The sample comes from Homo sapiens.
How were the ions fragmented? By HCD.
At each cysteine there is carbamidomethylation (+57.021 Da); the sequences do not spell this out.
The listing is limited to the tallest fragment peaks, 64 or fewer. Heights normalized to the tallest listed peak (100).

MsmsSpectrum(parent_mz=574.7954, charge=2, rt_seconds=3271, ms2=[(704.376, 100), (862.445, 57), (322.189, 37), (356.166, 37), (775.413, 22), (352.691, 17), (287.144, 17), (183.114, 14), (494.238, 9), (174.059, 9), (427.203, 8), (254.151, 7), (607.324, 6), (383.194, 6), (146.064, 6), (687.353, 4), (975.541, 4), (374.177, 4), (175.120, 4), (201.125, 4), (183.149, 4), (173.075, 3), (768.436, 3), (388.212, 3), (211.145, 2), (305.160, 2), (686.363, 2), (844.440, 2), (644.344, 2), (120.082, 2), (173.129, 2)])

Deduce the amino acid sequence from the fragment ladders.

From precursor m/z 574.7954 and charge 2+, the neutral mass comes to 1147.576 Da.

From the C-terminus, the y series, with water plus one proton (19.018) as its origin:
y1 175.120: +156.102 = R
y2 322.189: +147.069 = F
y4 494.238: +172.049 = possibly D + G
y5 607.324: +113.086 = L/I
y6 704.376: +97.052 = P
y7 775.413: +71.037 = A
y8 862.445: +87.032 = S
Delta (MH+ - last y): 286.14 = a gap that this step does not resolve

b ladder, starting at 1.007 for a proton, read from the N-terminus:
b1 174.059: +173.052 = M with the terminal +42.01
b2 287.144: +113.085 = L/I
b3 374.177: +87.033 = S

What the steps support is [Acetyl]-MLSAPL(172.049 Da)FR; they leave the rest open. Leu and Ile weigh the same, so both are written L.

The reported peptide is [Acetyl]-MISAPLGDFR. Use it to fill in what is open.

GD accounts for the 172.049 gap (calc. 172.048).
Total: 1147.570 Da calculated, 1147.576 Da from the precursor.

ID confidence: firm
Fragment annotation: y1+ (175.12), y2+ (322.19), y4+ (494.24), y5+ (607.32), y6+ (704.38), y6++ (352.69), y7+ (775.41), y7++ (388.21), y8+ (862.45), b1+ (174.06), b2+ (287.14), b3+ (374.18), y2-NH3+ (305.16), y6-H2O+ (686.36), y6-NH3+ (687.35), y8-H2O+ (844.44), b3-H2O+ (356.17), b4-H2O+ (427.20), a1+ (146.06), int IS-CO (173.13), int IS-H2O (183.11), int PL-CO (183.15), int IS (201.13), int PL (211.15), int PLGD (383.19), imm(F) (120.08)